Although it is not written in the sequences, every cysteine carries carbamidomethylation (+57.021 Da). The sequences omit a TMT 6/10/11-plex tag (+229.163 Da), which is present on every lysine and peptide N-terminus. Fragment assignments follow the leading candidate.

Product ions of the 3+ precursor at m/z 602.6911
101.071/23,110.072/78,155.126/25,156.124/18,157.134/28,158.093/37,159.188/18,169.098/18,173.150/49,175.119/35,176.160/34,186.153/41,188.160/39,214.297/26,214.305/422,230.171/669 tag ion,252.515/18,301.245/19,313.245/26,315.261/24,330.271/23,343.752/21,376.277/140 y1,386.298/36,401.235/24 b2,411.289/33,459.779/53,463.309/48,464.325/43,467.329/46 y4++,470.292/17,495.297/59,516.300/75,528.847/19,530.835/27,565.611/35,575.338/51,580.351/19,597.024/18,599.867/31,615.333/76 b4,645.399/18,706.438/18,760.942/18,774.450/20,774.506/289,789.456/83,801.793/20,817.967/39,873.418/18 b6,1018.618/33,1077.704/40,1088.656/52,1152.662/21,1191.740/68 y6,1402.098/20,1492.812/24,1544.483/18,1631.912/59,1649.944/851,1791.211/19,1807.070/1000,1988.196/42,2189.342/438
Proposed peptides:
  GNVDEELSKK, 0.85
Molecular formula: C70[13C]12H139N16[15N]3O25
Error: +0.6 ppm
Cleavages seen: 4 of 9
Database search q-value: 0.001
Species: Homo sapiens

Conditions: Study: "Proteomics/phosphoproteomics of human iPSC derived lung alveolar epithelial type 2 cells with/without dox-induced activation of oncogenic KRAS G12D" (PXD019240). The sample under study is from Homo sapiens. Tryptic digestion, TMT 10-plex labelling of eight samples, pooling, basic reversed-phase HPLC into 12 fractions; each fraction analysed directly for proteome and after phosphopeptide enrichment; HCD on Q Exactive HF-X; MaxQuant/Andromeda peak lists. Sample details: strain: iPSC line with NKX2-1 GFP and SFTPC tdTomato reporters; material: iPSC-derived alveolar epithelial type 2 cells; genotype: doxycycline-inducible KRAS G12D in AAVS1; extract: whole proteome; tmt mix: doxycycline vs vehicle. Digestion: trypsin. Data were collected on Q Exactive HF-X. Multiply charged fragments may be listed at their singly charged m/z, since the data were charge-deconvoluted.